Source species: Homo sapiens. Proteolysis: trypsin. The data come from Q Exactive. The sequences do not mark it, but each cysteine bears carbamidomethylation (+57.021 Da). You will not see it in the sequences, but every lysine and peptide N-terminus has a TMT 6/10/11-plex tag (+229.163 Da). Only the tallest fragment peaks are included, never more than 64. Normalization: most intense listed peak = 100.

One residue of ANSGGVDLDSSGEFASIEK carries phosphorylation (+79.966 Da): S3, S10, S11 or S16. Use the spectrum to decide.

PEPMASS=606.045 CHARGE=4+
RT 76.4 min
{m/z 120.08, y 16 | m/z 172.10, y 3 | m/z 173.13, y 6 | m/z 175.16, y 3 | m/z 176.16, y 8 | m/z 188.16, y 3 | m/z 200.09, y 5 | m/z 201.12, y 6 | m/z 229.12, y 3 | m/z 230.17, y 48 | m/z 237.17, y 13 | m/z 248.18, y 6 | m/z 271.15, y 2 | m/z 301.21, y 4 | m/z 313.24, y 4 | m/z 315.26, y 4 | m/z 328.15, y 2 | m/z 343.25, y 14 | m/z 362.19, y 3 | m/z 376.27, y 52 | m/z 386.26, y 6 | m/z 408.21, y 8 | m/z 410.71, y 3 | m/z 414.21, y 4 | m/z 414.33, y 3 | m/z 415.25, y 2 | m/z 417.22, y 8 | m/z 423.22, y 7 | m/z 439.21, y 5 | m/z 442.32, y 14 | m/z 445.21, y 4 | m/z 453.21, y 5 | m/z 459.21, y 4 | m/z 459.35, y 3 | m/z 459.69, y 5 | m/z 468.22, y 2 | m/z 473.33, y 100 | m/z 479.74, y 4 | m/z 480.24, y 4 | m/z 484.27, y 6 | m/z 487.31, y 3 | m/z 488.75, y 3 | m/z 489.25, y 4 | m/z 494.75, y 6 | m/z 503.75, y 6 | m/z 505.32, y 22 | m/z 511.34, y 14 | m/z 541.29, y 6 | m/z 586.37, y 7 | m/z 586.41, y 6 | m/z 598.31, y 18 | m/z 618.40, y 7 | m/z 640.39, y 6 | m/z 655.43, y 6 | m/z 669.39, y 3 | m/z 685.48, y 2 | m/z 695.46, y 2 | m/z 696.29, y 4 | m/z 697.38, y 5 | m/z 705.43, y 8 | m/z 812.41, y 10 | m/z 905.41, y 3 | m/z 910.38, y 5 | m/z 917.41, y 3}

Modified at S3: ANS[Phospho]GGVDLDSSGEFASIEK. Ion(s) b5+ at 696.29 and b7+ at 910.38: match for S3, no match for S10. The fragment evidence, b5+ at 696.29 and b7+ at 910.38, agrees with S3 but not with S11. A modification at S3 accounts for b5+ at 696.29, y4+ at 705.43 and b7+ at 910.38, whereas one at S16 does not.

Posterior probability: 99%
Marked peaks:
* 120.08 = Imm-F
* 230.17 = cleaved tag
* 301.21 = b1+
* 376.27 = y1+
* 415.25 = b2+
* 484.27 = b3-H3PO4+
* 487.31 = y2-H2O+
* 505.32 = y2+
* 541.29 = b4-H3PO4+
* 598.31 = b5-H3PO4+
* 618.40 = y3+
* 696.29 = b5+
* 697.38 = b6-H3PO4+
* 705.43 = y4+
* 812.41 = b7-H3PO4+
* 910.38 = b7+